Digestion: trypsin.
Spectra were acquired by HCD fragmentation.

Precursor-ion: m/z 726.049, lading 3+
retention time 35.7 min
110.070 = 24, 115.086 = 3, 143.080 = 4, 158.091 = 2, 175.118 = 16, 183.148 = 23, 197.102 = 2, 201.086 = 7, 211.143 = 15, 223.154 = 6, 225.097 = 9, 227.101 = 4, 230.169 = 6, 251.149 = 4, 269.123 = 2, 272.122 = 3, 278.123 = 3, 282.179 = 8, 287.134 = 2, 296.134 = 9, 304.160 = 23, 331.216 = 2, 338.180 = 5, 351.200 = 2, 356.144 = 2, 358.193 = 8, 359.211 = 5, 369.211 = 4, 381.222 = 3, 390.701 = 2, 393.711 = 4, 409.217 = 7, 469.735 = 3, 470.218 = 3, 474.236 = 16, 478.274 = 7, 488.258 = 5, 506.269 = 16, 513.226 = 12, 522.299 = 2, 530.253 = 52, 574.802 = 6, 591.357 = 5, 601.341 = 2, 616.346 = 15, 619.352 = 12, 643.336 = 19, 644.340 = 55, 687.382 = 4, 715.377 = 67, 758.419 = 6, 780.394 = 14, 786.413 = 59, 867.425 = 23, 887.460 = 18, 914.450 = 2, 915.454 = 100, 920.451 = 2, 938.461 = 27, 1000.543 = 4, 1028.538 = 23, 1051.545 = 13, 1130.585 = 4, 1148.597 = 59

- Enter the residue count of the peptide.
  18 residues.

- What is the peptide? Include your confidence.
  (tmt)-EDGIAAEIPLASHIPEER
Match confidence: 0.99

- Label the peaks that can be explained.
  175.118	y1
304.160	y2
530.253	y4
643.336	y5
780.394	y6
390.701	y6 2+
867.425	y7
938.461	y8
469.735	y8 2+
1051.545	y9
1148.597	y10
574.802	y10 2+
359.211	b1
474.236	b2
644.340	b4
715.377	b5
786.413	b6
915.454	b7
1028.538	b8
158.091	y1-NH3
287.134	y2-NH3
513.226	y4-NH3
920.451	y8-H2O
1130.585	y10-H2O
331.216	a1
616.346	a4
687.382	a5
758.419	a6
887.460	a7
1000.543	a8
115.086	internal-AA-CO
143.080	internal-AA
183.148	internal-IP-CO
197.102	internal-SH-CO
201.086	internal-AE
211.143	internal-IP
223.154	internal-HI-CO
225.097	internal-SH
227.101	internal-PE
251.149	internal-HI
272.122	internal-AAE
278.123	internal-ASH-H2O
282.179	internal-PLA
296.134	internal-ASH
338.180	internal-SHI
356.144	internal-PEE
369.211	internal-PLAS
409.217	internal-LASH
506.269	internal-PLASH
619.352	internal-PLASHI
110.070	imm H
230.169	intact tag

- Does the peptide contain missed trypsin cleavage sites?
  The peptide contains none.

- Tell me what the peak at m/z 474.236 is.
  The signal at m/z 474.236 is annotated b2: the first 2 residues (ED), charge 1+.

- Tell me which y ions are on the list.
  y1, y2, y4, y5, y6, y7, y8, y9 and y10.

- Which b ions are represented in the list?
  b1, b2, b4, b5, b6, b7 and b8.